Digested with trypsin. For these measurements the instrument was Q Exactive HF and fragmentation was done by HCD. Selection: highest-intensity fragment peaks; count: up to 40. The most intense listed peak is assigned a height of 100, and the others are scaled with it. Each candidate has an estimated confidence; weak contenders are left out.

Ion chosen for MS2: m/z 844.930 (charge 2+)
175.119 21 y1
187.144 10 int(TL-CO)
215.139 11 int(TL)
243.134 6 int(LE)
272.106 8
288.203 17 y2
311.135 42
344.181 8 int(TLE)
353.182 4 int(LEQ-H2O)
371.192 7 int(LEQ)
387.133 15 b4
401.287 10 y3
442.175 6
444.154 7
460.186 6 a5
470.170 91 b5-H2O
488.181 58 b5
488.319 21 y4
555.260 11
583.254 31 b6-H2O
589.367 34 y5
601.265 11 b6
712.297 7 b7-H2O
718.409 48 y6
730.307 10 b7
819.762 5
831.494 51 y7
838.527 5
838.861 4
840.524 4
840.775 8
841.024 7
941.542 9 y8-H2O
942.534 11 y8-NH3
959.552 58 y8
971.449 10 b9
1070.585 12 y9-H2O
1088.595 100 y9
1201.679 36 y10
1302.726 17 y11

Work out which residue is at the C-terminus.
Arginine (R)

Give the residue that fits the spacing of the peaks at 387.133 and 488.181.
The distance between the peaks is 101.048, which fits the residue mass of threonine (T), 101.048.

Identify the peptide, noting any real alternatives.
[Gln->pyro-Glu]-QSGMTLEQLETSILR (confident)